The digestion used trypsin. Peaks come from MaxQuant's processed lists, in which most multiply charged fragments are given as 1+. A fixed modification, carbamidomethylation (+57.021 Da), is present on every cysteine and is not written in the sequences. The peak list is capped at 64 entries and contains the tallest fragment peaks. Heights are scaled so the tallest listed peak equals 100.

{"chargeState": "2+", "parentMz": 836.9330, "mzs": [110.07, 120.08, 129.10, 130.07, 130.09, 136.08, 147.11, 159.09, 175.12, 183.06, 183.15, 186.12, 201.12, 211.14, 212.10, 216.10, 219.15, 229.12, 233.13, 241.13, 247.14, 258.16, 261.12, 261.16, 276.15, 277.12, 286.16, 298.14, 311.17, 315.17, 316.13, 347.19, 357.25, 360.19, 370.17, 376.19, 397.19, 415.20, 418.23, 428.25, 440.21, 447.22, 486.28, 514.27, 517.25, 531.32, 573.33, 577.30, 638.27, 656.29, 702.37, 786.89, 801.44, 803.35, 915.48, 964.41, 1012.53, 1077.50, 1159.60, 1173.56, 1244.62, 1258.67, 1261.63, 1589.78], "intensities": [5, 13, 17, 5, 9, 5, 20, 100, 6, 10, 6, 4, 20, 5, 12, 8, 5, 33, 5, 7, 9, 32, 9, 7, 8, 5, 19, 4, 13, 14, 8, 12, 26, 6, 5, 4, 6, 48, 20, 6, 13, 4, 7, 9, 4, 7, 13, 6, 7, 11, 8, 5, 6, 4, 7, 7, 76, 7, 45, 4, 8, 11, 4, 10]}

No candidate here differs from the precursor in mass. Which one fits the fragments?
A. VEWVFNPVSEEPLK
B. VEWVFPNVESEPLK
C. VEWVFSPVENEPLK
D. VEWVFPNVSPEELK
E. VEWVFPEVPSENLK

Candidate B.

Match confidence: 0.99
Annotation: imm(F) 120.08; y1-H2O+ 129.10; y1-NH3+ 130.09; y1+ 147.11; imm(W) 159.09; int(PL-CO) 183.15; a2+ 201.12; int(PL) 211.14; int(PN) 212.10; int(VF-CO) 219.15; b2+ 229.12; int(VF) 247.14; int(WV-CO) 258.16; int(WV) 286.16; int(PNV) 311.17; int(EW) 316.13; y3+ 357.25; b3-H2O+ 397.19; b3+ 415.20; int(PNVE) 440.21; b4+ 514.27; y5+ 573.33; int(PNVESE) 656.29; y6+ 702.37; y7+ 801.44; y8+ 915.48; y9+ 1012.53; y10+ 1159.60; y11+ 1258.67